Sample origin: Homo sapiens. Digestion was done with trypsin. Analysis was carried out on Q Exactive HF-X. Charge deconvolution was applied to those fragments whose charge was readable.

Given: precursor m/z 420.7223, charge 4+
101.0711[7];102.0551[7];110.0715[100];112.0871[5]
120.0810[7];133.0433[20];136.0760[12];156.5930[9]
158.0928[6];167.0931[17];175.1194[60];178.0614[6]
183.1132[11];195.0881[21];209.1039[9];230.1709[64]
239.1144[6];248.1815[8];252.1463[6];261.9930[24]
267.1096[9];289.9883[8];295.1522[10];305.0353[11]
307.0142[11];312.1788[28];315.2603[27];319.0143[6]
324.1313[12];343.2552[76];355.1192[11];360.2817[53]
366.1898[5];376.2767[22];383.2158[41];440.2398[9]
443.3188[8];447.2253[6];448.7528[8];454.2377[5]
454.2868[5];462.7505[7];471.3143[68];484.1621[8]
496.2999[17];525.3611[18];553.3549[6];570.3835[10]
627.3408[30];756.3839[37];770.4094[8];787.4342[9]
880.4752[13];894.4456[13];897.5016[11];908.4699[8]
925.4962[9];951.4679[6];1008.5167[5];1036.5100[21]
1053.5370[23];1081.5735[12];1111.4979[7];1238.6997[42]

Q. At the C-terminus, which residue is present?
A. That is arginine (R).

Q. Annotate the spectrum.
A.
175.1194  y1
312.1788  y2
156.5930  y2^2+
383.2158  y3
496.2999  y4
627.3408  y5
756.3839  y6
447.2253  y7^2+
343.2552  b1
471.3143  b2
570.3835  b3
787.4342  b5
462.7505  b6^2+
1053.5370  b7
158.0928  y1-NH3
295.1522  y2-NH3
366.1898  y3-NH3
454.2868  b2-NH3
553.3549  b3-NH3
770.4094  b5-NH3
454.2377  b6-NH3^2+
1036.5100  b7-NH3
315.2603  a1
443.3188  a2
167.0931  int. GH-CO
195.0881  int. GH
209.1039  int. AH
239.1144  int. HE-CO
267.1096  int. HE
324.1313  int. GHE
355.1192  int. C(cam)GH
484.1621  int. C(cam)GHE
101.0711  imm Q
102.0551  imm E
110.0715  imm H
112.0871  imm R-NH3
133.0433  imm C(cam)
230.1709  tag ion

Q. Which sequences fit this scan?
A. (tmt)-LQVC(cam)GHEMLAHR, 99%

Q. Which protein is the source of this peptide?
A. Influenza virus NS1A-binding protein (IVNS1ABP, Q9Y6Y0), residues 36 to 47.

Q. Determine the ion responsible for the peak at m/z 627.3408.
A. Peak m/z 627.3408 -> y5: the last 5 residues (MLAHR), charge 1+.

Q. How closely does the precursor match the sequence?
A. The deviation from the calculated m/z of 420.7222 is +0.1 ppm.

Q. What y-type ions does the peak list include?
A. y1, y2, y3, y4, y5, y6 and y7.